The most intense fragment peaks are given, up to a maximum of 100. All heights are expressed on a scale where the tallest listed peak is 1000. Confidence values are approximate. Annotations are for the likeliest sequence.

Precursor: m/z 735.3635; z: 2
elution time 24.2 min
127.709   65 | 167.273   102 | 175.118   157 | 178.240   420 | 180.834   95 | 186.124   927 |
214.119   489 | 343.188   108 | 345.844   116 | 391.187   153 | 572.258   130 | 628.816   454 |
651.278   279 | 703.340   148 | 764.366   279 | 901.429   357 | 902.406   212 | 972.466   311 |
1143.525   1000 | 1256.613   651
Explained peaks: 175.12 y(1); 186.12 a(2); 214.12 b(2); 391.19 y(3); 572.26 y(10) 2+; 628.82 y(11) 2+; 651.28 y(5); 764.37 y(6); 901.43 y(7); 972.47 y(8); 1143.53 y(10); 1256.61 y(11)
Sequence: NVLGNAHLMESER
Est. probability: 0.99
Modified residues: none
Chemical formula: C60H100N20O21S
Mass error: +2.2 ppm
Share of listed intensity explained: 80%
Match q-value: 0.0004
From protein: Uncharacterized protein (I4F81_011248, A0ACC3CF90)
Neutral mass: 1468.712 Da

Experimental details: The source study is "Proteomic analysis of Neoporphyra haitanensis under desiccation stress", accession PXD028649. The sample is from Pyropia haitanensis. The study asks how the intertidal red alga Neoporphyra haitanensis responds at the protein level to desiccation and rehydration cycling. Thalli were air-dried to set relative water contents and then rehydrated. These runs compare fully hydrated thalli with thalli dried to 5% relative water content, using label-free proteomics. The sample: material: thalli; treatment: hydrated (control). Protease used: trypsin. Recorded with HCD fragmentation (instrument: Orbitrap Fusion Lumos).